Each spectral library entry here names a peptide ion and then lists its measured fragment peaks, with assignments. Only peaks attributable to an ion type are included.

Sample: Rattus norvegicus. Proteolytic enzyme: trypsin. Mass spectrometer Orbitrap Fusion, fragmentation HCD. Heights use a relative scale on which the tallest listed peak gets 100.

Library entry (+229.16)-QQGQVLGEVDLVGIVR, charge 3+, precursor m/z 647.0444
<pre>
175.119; 39 = y1
230.170; 100 = cleaved tag
358.229; 14 = b1
444.293; 19 = y4
486.290; 8 = b2
543.310; 9 = b3
543.361; 12 = y5
643.373; 13 = a4
656.446; 22 = y6
671.368; 76 = b4
742.436; 15 = a5
770.437; 34 = b5
771.472; 22 = y7
870.542; 12 = y8
1056.605; 30 = y10
</pre>
Posterior probability: 0.99

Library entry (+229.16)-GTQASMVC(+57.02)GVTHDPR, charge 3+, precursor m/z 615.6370
<pre>
133.043; 2 = immonium C(cam)
158.092; 4 = y1-NH3
175.119; 30 = y1
201.123; 2 = VT internal
218.059; 3 = C(+57.02)G internal
230.170; 18 = cleaved tag
239.114; 4 = TH internal
253.093; 8 = HD internal
254.161; 5 = y2-H2O
255.145; 10 = y2-NH3
272.172; 100 = y2
287.191; 3 = b1
354.141; 8 = THD internal
388.240; 4 = b2
488.306; 3 = a3
516.299; 19 = b3
559.340; 5 = a4
587.336; 20 = b4
625.305; 2 = y5
646.373; 7 = a5
656.357; 14 = b5-H2O
674.368; 32 = b5
777.415; 7 = a6
781.398; 2 = y7
787.399; 3 = b6-H2O
805.408; 21 = b6
876.485; 2 = a7
904.477; 5 = b7
941.428; 5 = y8
1064.512; 3 = b8
1121.531; 4 = b9
</pre>
Posterior probability: 0.99

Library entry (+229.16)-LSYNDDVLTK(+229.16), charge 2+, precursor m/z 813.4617
<pre>
136.075; 5 = immonium Y
230.077; 3 = ND internal
230.170; 100 = cleaved tag
315.260; 15 = a1
343.255; 21 = b1
345.104; 5 = NDD internal
376.276; 14 = y1
402.292; 5 = a2
412.275; 3 = b2-H2O
430.287; 16 = b2
477.324; 14 = y2
565.356; 5 = a3
590.408; 8 = y3
593.350; 3 = b3
689.478; 7 = y4
707.392; 5 = b4
804.504; 3 = y5
822.422; 10 = b5
920.417; 3 = b6-NH3
937.447; 34 = b6
1033.579; 2 = y7
1036.517; 5 = b7
1149.595; 3 = b8
</pre>
Posterior probability: 0.99

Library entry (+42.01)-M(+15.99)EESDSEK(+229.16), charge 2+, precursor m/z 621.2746
<pre>
162.058; 11 = a1
175.071; 2 = SD-CO internal
185.056; 3 = SD-H2O internal
190.053; 100 = b1
199.071; 5 = ES-H2O internal
203.066; 6 = SD internal
217.082; 3 = ES internal
230.170; 38 = cleaved tag
231.098; 17 = EE-CO internal
241.082; 26 = EE-H2O internal
255.097; 28 = b2-CH4SO
259.092; 20 = EE internal
272.088; 2 = SDS-H2O internal
290.098; 2 = SDS internal
301.085; 3 = b2-H2O
319.096; 13 = b2
328.114; 11 = EES-H2O internal
346.125; 4 = EES internal
359.249; 2 = y1-NH3
376.276; 75 = y1
384.141; 7 = b3-CH4SO
471.172; 2 = b4-CH4SO
487.308; 10 = y2-H2O
505.319; 38 = y2
574.341; 8 = y3-H2O
592.351; 81 = y3
689.368; 5 = y4-H2O
707.378; 38 = y4
776.399; 11 = y5-H2O
794.410; 65 = y5
905.442; 9 = y6-H2O
923.452; 13 = y6
1034.483; 10 = y7-H2O
1052.494; 18 = y7
</pre>
Posterior probability: 0.99

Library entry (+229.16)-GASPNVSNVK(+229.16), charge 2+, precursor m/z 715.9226
<pre>
212.103; 18 = PN internal
230.170; 100 = cleaved tag
259.197; 8 = a1
287.192; 33 = b1
299.135; 3 = SPN internal
311.171; 11 = PNV internal
330.234; 42 = a2
358.229; 54 = b2
376.276; 58 = y1
398.203; 8 = SPNV internal
417.266; 40 = a3
427.251; 8 = b3-H2O
445.261; 73 = b3
475.344; 25 = y2
512.246; 5 = PNVSN internal
572.361; 4 = y3-NH3
589.388; 22 = y3
611.315; 6 = PNVSNV internal
628.362; 15 = a5
656.357; 62 = b5
658.409; 4 = y4-H2O
676.419; 48 = y4
706.917; 7 = prec-H2O^2
707.410; 14 = prec-NH3^2
727.430; 39 = a6
755.425; 26 = b6
775.488; 13 = y5
814.462; 5 = a7
824.446; 6 = b7-H2O
842.457; 17 = b7
872.504; 3 = y6-NH3
889.531; 7 = y6
928.505; 7 = a8
938.490; 6 = b8-H2O
956.500; 39 = b8
969.557; 4 = y7-NH3
986.583; 41 = y7
1027.574; 8 = a9
1055.569; 15 = b9
1073.608; 9 = y8
1144.653; 4 = y9
</pre>
Posterior probability: 0.99

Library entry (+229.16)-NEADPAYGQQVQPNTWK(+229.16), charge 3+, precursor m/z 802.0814
<pre>
136.076; 30 = immonium Y
186.087; 9 = GQ internal
193.097; 2 = YG-CO internal
200.139; 2 = QV-CO internal
212.103; 6 = PN internal
221.092; 3 = YG internal
228.134; 2 = QV internal
230.170; 26 = cleaved tag
257.124; 3 = QQ internal
313.151; 6 = PNT internal
314.146; 4 = GQQ internal
344.213; 8 = b1
349.151; 6 = YGQ internal
376.276; 34 = y1
445.261; 5 = a2
473.256; 14 = b2
492.777; 4 = y6-H2O^2
516.298; 2 = a3
544.294; 12 = b3
562.356; 20 = y2
641.310; 6 = b4-H2O
642.295; 2 = b4-NH3
659.320; 100 = b4
663.404; 12 = y3
756.373; 9 = b5
760.420; 3 = y4-NH3
777.446; 9 = y4
799.416; 13 = a6
809.397; 2 = b6-H2O
827.410; 57 = b6
856.488; 2 = y5-H2O
857.473; 3 = y5-NH3
874.499; 40 = y5
962.479; 7 = a7
984.547; 4 = y6-H2O
985.532; 8 = y6-NH3
990.474; 14 = b7
1002.559; 2 = y6
1047.495; 7 = b8
1101.626; 2 = y7
1175.553; 5 = b9
1303.611; 3 = b10
</pre>
Posterior probability: 0.99